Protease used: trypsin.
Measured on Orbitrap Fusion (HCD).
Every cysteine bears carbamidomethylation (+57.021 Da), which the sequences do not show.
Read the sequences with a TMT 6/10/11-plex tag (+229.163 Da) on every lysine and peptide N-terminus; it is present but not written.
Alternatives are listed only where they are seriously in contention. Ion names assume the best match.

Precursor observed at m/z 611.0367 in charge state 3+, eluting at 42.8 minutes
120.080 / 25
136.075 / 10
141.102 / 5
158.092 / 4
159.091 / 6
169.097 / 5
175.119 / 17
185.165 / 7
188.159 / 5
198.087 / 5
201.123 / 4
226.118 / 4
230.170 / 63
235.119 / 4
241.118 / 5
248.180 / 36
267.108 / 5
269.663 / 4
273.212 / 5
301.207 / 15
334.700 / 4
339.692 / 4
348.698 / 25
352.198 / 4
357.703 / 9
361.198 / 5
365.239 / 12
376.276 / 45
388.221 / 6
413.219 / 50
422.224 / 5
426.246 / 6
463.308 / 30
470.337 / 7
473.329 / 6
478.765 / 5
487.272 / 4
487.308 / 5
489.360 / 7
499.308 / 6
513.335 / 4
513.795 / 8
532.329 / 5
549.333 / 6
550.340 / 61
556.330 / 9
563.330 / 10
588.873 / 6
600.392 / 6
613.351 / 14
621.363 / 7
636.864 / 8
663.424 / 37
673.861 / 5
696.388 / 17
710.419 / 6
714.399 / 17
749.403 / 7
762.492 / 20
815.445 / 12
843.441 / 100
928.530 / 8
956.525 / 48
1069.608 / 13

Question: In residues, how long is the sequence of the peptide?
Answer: It contains 14 residues.

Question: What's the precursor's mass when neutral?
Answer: 1830.088 Da, from (m/z − 1.00728) × 3.

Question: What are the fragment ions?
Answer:
y1 +K 376.276
y2 +S 463.308
y3 +S 550.340
y4 +L 663.424
y5 +V 762.492
b1 +A 301.207
b3 +PT 499.308
b4 +G 556.330
b5 +G 613.351
b6 +T 714.399
b7 +E 843.441
b8 +L 956.525
b9 +L 1069.608
y3-18 532.329
b6-18 696.388
a1 273.212
a7 815.445
a8 928.530
internal LS 201.123
tag ion 230.170

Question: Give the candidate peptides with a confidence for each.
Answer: APTGGTELLVLSSK - very strong

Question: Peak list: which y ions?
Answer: y1, y2, y3, y4 and y5.